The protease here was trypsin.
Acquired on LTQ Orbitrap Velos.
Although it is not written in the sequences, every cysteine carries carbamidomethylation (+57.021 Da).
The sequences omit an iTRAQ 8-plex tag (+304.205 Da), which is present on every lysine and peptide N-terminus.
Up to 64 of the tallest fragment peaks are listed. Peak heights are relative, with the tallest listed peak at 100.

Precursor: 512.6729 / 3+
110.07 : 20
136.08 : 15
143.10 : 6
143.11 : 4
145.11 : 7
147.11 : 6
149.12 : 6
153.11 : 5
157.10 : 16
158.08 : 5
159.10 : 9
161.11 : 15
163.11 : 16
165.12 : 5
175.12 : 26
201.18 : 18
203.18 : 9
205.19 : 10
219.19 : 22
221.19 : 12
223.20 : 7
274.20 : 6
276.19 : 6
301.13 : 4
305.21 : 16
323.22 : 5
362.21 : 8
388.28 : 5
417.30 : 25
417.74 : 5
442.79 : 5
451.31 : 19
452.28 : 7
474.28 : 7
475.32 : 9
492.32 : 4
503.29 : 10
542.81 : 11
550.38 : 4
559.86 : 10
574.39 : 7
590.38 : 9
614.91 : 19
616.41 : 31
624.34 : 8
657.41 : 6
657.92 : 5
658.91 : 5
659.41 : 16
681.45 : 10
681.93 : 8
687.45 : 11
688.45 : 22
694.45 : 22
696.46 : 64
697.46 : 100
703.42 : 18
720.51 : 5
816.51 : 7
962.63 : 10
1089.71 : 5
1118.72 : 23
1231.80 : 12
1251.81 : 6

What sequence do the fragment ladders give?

Neutral precursor mass: 1534.997 Da, from m/z 512.6729 at charge 3+.

y series from the C-terminal end, starting value H2O + H+ (19.018):
y1 175.12: +156.10 = R
y3 720.51: +545.39 = possibly K(+304.21) + L/I
y5 962.63: +242.12 = possibly E + L/I, or N + Q
y 1118.72: +156.09 = possibly R, or G + V
Step from the last y ion to MH+: 417.28 = L/I with the terminal +304.21

The b series goes from the N-terminus, and its starting value is a proton (1.007):
b2 475.32: +474.31 = possibly A + V, or G + L/I, after taking off the terminal +304.21
b3 574.39: +99.07 = V
b4 703.42: +129.03 = E
b5 816.51: +113.09 = L/I
Whole peptide (MH+, less water) minus the last b ion: 701.48 = a gap (residues unknown)

Across the two ladders, b 475.32 to the complement of y 1118.72: 57.03 = G

The steps fix LGVEL<545.39>R, where a mass stands for residues that they leave open. Read L as L or I.

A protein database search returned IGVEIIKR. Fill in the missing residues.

545.39 = IK(+304.21) (calculated 545.384)
Peptide mass: 1535.002 Da (calculated).

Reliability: very high
Fragment matches:
y1: 175.12
y3: 720.51
y4(2+): 417.30
y5: 962.63
y7: 1118.72
y7(2+): 559.86
b2: 475.32
b3: 574.39
b4: 703.42
b5: 816.51
b7(2+): 681.45